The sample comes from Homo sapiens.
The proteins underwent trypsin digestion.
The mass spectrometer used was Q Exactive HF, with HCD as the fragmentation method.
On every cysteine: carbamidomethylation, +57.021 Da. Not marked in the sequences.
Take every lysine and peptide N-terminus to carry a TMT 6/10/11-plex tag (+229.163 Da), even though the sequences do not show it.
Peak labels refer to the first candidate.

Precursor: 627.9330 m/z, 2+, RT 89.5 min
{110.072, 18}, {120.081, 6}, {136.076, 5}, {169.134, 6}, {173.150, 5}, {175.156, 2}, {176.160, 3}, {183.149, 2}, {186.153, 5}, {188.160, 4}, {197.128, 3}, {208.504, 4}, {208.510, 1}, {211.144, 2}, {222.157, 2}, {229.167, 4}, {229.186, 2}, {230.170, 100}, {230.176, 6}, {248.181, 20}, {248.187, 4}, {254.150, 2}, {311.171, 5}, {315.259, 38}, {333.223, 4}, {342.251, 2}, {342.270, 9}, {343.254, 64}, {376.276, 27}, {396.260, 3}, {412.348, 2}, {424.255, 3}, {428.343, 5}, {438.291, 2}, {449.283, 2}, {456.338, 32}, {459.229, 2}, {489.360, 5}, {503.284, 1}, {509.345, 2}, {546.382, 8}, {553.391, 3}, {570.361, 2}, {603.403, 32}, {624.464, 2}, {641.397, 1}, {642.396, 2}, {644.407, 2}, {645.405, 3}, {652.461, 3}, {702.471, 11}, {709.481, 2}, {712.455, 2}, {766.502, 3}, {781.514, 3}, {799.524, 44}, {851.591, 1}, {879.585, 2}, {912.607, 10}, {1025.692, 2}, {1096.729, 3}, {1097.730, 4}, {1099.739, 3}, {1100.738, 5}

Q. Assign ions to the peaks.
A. 376.276: y1 | 489.360: y2 | 546.382: y3 | 603.403: y4 | 702.471: y5 | 799.524: y6 | 912.607: y7 | 343.254: b1 | 456.338: b2 | 553.391: b3 | 652.461: b4 | 709.481: b5 | 766.502: b6 | 879.585: b7 | 315.259: a1 | 428.343: a2 | 624.464: a4 | 851.591: a7 | 169.134: internal PV-CO | 183.149: internal LP-CO | 197.128: internal PV | 211.144: internal LP | 254.150: internal PVG | 311.171: internal PVGG | 424.255: internal PVGGI | 230.170: intact tag

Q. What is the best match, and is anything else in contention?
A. ILPVGGIK (confident, 99%)

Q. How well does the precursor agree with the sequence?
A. Compared with the calculated m/z (627.9311), the error amounts to +3.0 ppm.

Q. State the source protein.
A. Lon protease homolog, mitochondrial (LONP1, P36776), residues 889 to 896.